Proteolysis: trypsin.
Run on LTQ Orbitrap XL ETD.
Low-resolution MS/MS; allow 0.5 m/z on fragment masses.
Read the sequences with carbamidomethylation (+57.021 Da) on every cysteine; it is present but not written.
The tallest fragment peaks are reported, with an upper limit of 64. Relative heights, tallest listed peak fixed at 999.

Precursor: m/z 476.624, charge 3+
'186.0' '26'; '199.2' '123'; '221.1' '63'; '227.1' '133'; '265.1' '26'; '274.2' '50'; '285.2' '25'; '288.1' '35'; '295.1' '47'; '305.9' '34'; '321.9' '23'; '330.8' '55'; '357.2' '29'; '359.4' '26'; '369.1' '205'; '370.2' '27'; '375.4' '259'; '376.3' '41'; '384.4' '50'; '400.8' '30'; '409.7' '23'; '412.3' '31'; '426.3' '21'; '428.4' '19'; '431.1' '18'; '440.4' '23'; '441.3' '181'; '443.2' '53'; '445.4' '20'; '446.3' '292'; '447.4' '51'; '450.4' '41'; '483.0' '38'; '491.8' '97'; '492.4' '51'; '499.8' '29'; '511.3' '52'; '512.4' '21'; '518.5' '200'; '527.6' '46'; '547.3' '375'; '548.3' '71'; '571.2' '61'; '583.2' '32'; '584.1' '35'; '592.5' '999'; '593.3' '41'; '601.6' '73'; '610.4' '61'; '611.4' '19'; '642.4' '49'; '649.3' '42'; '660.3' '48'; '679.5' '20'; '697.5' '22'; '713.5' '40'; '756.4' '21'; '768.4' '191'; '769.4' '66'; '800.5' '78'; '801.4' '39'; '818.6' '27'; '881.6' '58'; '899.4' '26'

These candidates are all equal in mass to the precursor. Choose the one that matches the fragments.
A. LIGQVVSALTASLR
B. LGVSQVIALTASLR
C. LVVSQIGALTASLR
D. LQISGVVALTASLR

A fits best.

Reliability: confident, 99%
Annotation: 199.2 [a2], 227.1 [b2], 288.1 [y2], 375.4 [y3], 376.3 [y3 isotope], 412.3 [b4], 441.3 [b9 2+], 446.3 [y4], 447.4 [y4 isotope], 491.8 [b10 2+], 511.3 [b5], 512.4 [b5 isotope], 518.5 [b11-H2O 2+], 547.3 [y5], 548.3 [y5 isotope], 592.5 [y12-H2O 2+ or b6-H2O], 610.4 [b6], 611.4 [b6 isotope], 660.3 [y6], 697.5 [b7], 768.4 [b8], 769.4 [b8 isotope], 881.6 [b9]